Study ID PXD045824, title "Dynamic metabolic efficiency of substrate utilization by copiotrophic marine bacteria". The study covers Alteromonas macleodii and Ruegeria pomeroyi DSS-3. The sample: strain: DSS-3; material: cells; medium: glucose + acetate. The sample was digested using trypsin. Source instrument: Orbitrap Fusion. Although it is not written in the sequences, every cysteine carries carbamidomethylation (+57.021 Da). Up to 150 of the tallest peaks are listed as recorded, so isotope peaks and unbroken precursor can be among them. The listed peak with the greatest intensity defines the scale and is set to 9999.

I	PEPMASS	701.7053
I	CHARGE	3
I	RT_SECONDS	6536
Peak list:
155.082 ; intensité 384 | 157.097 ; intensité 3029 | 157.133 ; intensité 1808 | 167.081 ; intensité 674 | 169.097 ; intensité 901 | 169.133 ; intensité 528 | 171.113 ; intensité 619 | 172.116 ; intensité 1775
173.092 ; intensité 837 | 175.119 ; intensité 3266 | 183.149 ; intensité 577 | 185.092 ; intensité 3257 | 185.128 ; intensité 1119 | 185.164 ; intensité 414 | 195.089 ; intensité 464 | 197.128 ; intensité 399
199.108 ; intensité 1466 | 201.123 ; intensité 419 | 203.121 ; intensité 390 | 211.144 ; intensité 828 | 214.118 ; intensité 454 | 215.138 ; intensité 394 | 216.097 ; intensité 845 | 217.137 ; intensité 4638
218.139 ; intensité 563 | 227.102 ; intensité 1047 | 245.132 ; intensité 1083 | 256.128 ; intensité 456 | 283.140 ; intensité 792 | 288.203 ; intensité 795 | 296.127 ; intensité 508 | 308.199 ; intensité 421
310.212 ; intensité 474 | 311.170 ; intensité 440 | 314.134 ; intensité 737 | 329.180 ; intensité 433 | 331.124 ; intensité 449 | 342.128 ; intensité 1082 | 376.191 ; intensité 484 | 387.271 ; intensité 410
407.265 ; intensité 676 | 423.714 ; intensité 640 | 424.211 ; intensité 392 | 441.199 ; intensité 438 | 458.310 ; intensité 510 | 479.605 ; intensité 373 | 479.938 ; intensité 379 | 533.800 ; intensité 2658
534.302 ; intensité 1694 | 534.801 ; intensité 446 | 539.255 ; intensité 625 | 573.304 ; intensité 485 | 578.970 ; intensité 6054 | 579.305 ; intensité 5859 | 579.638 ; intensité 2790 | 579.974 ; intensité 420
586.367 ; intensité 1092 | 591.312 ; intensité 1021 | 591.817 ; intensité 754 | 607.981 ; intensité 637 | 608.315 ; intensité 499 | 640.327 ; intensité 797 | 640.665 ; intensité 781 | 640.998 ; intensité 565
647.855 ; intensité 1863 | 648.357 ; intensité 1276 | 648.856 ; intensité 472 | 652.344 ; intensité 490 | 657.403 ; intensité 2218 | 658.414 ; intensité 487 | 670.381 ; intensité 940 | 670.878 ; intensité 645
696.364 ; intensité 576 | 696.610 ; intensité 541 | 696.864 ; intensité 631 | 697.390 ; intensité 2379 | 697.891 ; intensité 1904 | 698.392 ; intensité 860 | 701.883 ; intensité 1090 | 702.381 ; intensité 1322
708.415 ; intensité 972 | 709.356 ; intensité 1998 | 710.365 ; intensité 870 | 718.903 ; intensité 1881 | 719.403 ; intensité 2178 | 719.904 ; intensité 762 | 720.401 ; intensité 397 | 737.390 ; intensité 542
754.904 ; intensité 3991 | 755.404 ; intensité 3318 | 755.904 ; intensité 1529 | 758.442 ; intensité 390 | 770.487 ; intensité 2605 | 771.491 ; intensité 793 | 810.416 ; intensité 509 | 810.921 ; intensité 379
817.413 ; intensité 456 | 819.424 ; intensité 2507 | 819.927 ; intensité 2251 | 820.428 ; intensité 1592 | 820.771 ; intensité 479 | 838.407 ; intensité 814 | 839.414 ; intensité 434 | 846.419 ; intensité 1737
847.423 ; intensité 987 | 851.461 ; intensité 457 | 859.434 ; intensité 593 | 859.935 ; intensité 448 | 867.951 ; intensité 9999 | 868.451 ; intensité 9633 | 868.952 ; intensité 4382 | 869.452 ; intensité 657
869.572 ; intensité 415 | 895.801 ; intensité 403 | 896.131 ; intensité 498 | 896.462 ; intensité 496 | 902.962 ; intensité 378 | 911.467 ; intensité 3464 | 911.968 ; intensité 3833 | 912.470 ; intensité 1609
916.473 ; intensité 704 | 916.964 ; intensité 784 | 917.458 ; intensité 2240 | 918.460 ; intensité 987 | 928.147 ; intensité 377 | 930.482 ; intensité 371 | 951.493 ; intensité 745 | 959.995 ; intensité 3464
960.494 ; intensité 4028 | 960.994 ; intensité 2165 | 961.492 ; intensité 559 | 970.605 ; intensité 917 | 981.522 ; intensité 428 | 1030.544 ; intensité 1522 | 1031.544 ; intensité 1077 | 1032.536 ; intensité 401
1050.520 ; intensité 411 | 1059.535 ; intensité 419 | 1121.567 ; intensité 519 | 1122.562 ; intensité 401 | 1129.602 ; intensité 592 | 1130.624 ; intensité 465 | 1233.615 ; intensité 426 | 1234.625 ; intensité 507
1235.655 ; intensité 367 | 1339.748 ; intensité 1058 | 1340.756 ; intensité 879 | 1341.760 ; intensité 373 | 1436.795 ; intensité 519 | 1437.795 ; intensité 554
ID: LAPSPEDVLDMARPVLSHR
Estimated confidence: 99%
Modified residues: none
Calculated mass: 2102.0943 Da
Intensity explained: 48%
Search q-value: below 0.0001
Protein match: ATPase, MoxR family (SPO0139, Q5LWU6)
Organism: Ruegeria pomeroyi
Precursor neutral mass: 2102.094 Da
Order taken from the database: L1-A2, M11-R13, P14-H18
Matched peaks: 157.13 -> a2 | 175.12 -> y1 | 185.13 -> b2 | 256.13 -> internal-APS | 296.13 -> internal-SPE-18 | 310.21 -> internal-PVL | 314.13 -> internal-SPE | 342.13 -> internal-PED | 441.20 -> internal-PEDV | 533.80 -> y9^2 | 534.30 -> internal-PVLSH | 591.31 -> y10^2 | 591.82 -> y10^2 M+1 | 607.98 -> y16^3 | 608.32 -> y16^3 M+1 | 640.33 -> y17^3 | 640.67 -> y17^3 M+1 | 641.00 -> y17^3 M+2 | 647.86 -> y11^2 | 648.36 -> y11^2 M+1 | 648.86 -> y11^2 M+2 | 697.39 -> y12^2 | 697.89 -> y12^2 M+1 | 698.39 -> y12^2 M+2 | 708.42 -> y6 | 754.90 -> y13^2 | 755.40 -> y13^2 M+1 | 755.90 -> y13^2 M+2 | 810.42 -> y14-18^2 | 810.92 -> y14-18^2 M+1 | 819.42 -> y14^2 | 819.93 -> y14^2 M+1 | 820.43 -> y14^2 M+2 | 859.43 -> y15-17^2 | 859.94 -> y15-17^2 M+1 | 867.95 -> y15^2 | 868.45 -> y15^2 M+1 | 868.95 -> y15^2 M+2 | 869.45 -> y15^2 M+3 | 902.96 -> y16-17^2 | 911.47 -> y16^2 | 911.97 -> y16^2 M+1 | 912.47 -> y16^2 M+2 | 960.00 -> y17^2 | 960.49 -> y17^2 M+1 | 960.99 -> y17^2 M+2 | 961.49 -> y17^2 M+3
Apparently also in the isolation window: MLNTILHGTPTDAPPLVIAHGLYGSGR/4 at m/z 701.12, with 245.13 -> b2 | 376.19 -> y4 | 539.26 -> y5 | 573.30 -> b5 | 652.34 -> y6 | 846.42 -> y8 | 917.46 -> y9 | 981.52 -> b9 | 1030.54 -> y10 | 1339.75 -> y13 | 1436.80 -> y14